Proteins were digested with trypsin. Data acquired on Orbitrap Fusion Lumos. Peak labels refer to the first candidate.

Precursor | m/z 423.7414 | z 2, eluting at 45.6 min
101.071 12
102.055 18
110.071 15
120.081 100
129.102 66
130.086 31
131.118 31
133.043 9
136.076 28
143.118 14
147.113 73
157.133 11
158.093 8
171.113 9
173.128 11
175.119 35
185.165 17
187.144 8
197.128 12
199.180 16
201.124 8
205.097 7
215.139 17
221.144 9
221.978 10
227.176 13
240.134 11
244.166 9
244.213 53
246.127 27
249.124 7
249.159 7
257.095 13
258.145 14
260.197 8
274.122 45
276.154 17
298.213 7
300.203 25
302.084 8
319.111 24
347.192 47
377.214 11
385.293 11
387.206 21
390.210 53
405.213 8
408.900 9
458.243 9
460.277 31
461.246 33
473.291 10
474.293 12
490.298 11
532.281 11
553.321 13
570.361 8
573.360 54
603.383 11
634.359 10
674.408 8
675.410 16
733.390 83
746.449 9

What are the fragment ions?
immonium E	102.055
y1-H2O	129.102
y1-NH3	130.086
immonium C(cam)	133.043
y1	147.113
a2	246.127
y2-H2O	258.145
b2	274.122
y2	276.154
int. LIA	298.213
y3	347.192
b3	387.206
int. C(+57.02)LIA	458.243
y4	460.277
b5-H2O	553.321
y5	573.360
y6	733.390

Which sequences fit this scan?
IC(+57.02)LIAEK
Est. probability: 0.98

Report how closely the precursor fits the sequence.
Since the calculated m/z is 423.7413, the error works out to +0.2 ppm.

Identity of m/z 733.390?
The peak at m/z 733.390 belongs to y6, i.e. the last 6 residues (CLIAEK), charge 1+.

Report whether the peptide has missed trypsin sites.
Count: 0.